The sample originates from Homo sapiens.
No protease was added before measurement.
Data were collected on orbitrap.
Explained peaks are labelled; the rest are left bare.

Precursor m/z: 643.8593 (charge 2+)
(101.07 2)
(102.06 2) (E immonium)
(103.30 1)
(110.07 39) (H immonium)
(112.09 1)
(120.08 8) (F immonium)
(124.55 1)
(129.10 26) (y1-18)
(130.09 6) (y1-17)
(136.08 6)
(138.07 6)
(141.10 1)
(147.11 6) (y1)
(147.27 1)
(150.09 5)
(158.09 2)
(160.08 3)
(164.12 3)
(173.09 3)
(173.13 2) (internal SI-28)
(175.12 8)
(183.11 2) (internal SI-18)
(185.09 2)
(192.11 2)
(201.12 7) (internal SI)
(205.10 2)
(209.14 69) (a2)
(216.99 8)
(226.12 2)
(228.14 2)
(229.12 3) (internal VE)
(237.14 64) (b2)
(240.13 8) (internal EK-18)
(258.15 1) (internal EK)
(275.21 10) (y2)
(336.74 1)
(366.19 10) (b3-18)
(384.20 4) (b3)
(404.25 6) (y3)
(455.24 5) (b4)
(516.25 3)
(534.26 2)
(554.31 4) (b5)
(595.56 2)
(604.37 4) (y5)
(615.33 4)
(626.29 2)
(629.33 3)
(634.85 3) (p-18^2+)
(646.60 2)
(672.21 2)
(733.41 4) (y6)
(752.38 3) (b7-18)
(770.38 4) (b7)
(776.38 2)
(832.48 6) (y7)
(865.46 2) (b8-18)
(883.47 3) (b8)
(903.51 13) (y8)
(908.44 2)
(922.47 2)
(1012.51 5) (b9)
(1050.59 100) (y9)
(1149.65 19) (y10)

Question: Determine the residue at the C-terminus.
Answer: Lysine, i.e. K.

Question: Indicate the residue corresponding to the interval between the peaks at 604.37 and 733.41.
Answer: It works out to 129.04, which fits glutamate (E) (residue mass 129.04).

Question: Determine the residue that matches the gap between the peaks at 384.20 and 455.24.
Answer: Subtraction gives 71.04, which matches the residue mass of alanine (A) (71.04).

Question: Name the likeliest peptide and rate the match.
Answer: HVFAVESIEKK
P(correct): 0.99

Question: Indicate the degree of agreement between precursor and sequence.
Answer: Error in ppm: +0.8 (calculated m/z 643.8588).

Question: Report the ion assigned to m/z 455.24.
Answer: What appears at m/z 455.24 is b4, namely the first 4 residues (HVFA), charge 1+.